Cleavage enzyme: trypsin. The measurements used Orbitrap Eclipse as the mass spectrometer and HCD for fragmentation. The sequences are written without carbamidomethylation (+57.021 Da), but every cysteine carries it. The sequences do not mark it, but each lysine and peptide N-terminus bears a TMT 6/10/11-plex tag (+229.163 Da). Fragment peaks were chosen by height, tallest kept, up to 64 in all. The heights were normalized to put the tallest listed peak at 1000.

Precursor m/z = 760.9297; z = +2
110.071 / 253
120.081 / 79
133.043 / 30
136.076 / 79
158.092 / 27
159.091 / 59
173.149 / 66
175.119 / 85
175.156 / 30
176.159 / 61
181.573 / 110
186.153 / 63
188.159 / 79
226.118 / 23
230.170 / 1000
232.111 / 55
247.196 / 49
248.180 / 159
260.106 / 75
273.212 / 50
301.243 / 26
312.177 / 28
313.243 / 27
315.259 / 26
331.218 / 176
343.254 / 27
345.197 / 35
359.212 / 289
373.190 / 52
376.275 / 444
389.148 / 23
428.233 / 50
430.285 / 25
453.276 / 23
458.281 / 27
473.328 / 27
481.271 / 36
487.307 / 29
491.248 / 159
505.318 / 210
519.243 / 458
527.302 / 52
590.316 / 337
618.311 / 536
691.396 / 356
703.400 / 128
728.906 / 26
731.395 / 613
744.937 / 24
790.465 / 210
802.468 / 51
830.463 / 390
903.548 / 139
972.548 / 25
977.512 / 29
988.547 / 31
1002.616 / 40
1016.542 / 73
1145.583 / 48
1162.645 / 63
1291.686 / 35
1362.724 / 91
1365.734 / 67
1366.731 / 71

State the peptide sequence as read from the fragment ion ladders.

In neutral form, the 2+ precursor at m/z 760.9297 has a mass of 1519.845 Da.

y series, reading in from the C-terminus, initial value water plus a proton (19.018):
y1 376.275: +357.257 = K(+229.16)
y2 505.318: +129.043 = E
y3 691.396: +186.078 = W
y4 790.465: +99.069 = V
y5 903.548: +113.083 = L/I
y6 1002.616: +99.068 = V
y7 1162.645: +160.029 = C(+57.02)
From the last y ion to the intact peptide (MH+): 358.21 = E with the terminal +229.16

The b series goes from the N-terminus, and its starting value is a proton (1.007):
b1 359.212: +358.205 = E with the terminal +229.16
b2 519.243: +160.031 = C(+57.02)
b3 618.311: +99.068 = V
b4 731.395: +113.084 = L/I
b5 830.463: +99.068 = V
b6 1016.542: +186.079 = W
b7 1145.583: +129.041 = E
Whole peptide (MH+, less water) minus the last b ion: 357.26 = K(+229.16)

The peptide in the match is ECVIVWEK, at 1519.847 Da by calculation. The mass differences alone cannot distinguish L from I.

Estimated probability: 0.99
Ions assigned: [(133.043, "imm. C(cam)"), (159.091, "imm. W"), (230.170, "cleaved tag"), (232.111, "int CV-CO"), (260.106, "int CV"), (331.218, "a1"), (359.212, "b1"), (373.190, "int CVI"), (376.275, "y1"), (487.307, "y2-H2O"), (491.248, "a2"), (505.318, "y2"), (519.243, "b2"), (590.316, "a3"), (618.311, "b3"), (691.396, "y3"), (703.400, "a4"), (731.395, "b4"), (790.465, "y4"), (802.468, "a5"), (830.463, "b5"), (903.548, "y5"), (988.547, "a6"), (1002.616, "y6"), (1016.542, "b6"), (1145.583, "b7"), (1162.645, "y7")]